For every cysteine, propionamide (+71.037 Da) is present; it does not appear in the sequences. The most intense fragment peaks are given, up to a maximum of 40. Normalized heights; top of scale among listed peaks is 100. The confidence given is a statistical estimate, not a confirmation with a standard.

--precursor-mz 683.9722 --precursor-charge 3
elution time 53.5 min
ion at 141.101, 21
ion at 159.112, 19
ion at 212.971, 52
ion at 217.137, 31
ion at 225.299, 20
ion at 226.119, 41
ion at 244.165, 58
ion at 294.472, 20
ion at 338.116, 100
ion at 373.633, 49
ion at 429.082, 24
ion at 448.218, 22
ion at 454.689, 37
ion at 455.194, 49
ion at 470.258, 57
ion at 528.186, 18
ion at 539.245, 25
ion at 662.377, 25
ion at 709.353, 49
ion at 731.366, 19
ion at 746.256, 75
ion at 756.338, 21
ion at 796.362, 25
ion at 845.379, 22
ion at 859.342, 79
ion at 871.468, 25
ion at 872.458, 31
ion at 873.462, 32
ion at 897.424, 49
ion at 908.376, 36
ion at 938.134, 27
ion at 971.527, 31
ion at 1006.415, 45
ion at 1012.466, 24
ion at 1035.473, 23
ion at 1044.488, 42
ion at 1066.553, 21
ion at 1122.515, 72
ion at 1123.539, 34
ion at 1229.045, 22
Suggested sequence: HNEM[+15.9949]M[+15.9949]AIFFTSGTSGYPK
Confidence: 90%
Molecular formula: C90H132N22O29S2
Calculated mass: 2048.8972 Da
Intensity explained: 38%
Bond coverage: 8 of 17
Protein match: medium-chain acyl-CoA ligase (ACSM3, F1MES1)
Protein positions: 226-243
Taxon: Bos taurus
Precursor neutral mass: 2048.895 Da
Stretches of unproven order: H1-M4, T10-S11, G12-Y16, P17-K18
Interpreted peaks: 338.116 = b5²⁺ | 859.342 = b7 | 746.256 = b6 | 244.165 = y2 | 897.424 = y9 | 709.353 = y7 | 373.633 = b6²⁺ | 1006.415 = b8 | 1044.488 = y10 | 528.186 = b4

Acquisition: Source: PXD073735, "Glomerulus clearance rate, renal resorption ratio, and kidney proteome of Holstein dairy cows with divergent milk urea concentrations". Sampled organism(s): Bos taurus. The sample: strain: German Holstein; material: kidney cortex and medulla; medium: total mixed ration, 15% crude protein. Peptides were generated by digestion with trypsin. Instrument = Q Exactive HF.